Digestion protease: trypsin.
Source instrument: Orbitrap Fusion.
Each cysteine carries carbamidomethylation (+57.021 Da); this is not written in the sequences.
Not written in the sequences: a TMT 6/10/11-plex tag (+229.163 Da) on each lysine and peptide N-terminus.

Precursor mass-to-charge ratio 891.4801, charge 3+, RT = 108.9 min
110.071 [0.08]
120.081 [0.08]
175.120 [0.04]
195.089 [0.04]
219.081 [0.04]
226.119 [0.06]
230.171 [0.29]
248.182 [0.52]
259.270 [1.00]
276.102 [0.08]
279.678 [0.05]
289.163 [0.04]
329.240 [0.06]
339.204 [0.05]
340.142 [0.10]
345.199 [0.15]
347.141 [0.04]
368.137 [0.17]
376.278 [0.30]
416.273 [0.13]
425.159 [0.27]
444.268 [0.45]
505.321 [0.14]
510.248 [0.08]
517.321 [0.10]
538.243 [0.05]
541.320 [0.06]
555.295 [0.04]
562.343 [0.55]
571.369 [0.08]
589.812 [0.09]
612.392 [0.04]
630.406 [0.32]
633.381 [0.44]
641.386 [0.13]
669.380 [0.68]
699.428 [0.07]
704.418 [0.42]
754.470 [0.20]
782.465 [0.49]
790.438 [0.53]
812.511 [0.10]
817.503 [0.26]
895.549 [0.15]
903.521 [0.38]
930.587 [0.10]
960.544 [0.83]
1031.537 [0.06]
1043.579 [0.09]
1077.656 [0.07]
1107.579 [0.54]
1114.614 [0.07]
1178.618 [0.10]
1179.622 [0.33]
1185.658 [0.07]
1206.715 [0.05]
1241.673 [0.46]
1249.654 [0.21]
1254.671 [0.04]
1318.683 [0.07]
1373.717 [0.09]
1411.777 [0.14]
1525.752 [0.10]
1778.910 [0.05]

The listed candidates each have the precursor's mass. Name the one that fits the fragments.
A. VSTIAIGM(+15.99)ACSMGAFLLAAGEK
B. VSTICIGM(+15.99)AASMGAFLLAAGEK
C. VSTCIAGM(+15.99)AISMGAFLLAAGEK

B, that is, VSTICIGM(+15.99)AASMGAFLLAAGEK.

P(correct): 0.99
Fragment ions:
mz,ion
120.081,Imm-F
219.081,int M(+15.99)A
230.171,cleaved tag
276.102,int GM(+15.99)A
329.240,b1
347.141,int GM(+15.99)AA
376.278,y1
416.273,b2
505.321,y2
517.321,b3
562.343,y3
612.392,b4-H2O
630.406,b4
633.381,y4
704.418,y5
790.438,b5
817.503,y6
903.521,b6
930.587,y7
960.544,b7
1043.579,b8-CH4SO
1077.656,y8
1107.579,b8
1114.614,b9-CH4SO
1178.618,b9
1185.658,b10-CH4SO
1249.654,b10
1318.683,b11-H2O